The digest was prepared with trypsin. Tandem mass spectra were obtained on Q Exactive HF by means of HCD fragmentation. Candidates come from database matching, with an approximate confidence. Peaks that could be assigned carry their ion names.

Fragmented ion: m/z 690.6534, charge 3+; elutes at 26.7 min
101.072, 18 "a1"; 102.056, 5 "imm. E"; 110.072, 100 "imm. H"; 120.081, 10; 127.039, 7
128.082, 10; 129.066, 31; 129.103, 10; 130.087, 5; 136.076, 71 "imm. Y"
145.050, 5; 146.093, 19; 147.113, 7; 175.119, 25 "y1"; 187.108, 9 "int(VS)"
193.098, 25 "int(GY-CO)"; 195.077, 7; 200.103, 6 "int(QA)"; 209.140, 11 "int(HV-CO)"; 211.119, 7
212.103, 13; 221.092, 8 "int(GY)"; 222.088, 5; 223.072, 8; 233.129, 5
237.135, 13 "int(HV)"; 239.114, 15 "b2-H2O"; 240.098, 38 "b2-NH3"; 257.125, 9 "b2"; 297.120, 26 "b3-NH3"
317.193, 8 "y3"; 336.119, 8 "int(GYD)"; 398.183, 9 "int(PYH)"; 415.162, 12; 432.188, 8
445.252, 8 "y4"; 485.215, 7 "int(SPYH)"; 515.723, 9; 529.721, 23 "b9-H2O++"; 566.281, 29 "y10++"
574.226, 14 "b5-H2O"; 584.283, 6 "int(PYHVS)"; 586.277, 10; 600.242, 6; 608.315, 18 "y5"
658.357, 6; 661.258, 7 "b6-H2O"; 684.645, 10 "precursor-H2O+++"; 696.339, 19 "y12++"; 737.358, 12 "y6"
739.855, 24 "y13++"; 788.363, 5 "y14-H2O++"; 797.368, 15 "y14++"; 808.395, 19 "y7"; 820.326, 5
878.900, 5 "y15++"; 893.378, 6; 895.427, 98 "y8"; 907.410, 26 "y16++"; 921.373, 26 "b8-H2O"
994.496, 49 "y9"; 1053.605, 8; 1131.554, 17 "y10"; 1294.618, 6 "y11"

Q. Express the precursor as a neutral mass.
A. 2068.938 Da, the result of (m/z minus 1.00728) times 3.

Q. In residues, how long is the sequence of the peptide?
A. Peptide length = 18 residues.

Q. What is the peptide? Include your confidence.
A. QQGYDSPYHVSAEYQAAR
Estimated probability: 99%

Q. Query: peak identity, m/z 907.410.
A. The peak at m/z 907.410 is the ion y16++, which here means the last 16 residues (GYDSPYHVSAEYQAAR), charge 2+.

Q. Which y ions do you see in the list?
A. y1, y3, y4, y5, y6, y7, y8, y9, y10, y11, y12, y13, y14, y15 and y16.